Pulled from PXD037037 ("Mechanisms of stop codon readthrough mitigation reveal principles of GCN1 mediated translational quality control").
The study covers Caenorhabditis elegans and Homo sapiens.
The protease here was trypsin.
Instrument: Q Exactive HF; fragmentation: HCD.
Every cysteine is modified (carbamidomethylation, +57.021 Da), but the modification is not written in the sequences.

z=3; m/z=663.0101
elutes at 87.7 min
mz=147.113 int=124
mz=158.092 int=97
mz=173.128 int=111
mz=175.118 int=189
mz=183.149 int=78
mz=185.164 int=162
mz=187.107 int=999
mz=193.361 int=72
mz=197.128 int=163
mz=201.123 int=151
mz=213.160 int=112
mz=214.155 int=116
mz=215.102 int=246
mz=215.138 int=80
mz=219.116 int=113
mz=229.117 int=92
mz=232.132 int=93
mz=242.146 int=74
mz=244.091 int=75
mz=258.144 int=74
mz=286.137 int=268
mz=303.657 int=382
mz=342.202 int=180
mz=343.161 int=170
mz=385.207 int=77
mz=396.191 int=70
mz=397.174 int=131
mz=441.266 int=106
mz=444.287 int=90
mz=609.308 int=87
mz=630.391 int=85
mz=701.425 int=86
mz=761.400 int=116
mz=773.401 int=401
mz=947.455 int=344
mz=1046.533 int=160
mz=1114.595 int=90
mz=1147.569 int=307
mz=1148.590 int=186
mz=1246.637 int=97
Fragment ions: 187.107: a2; 947.455: y8; 1147.569: y10; 286.137: internal IGD; 215.102: b2; 343.161: b3; 1046.533: y9; 147.113: y1; 761.400: y6; 1246.637: y11; 444.287: y4; 385.207: internal GDIV; 258.144: internal TVG
Best hit: DVQIGDIVTVGECR(cit)PLSK (0.85)
PTMs: citrullination on R14
Formula: C84H143N23O30S
Calculated monoisotopic mass: 1986.0092 Da
Precursor mass error: -0.4 ppm
Share of listed intensity explained: 46%
Cleavages seen: 9 of 17
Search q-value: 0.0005
Protein: Small ribosomal subunit protein uS17 (RPS11, P62280)
Protein positions: 119-136
Organism: Homo sapiens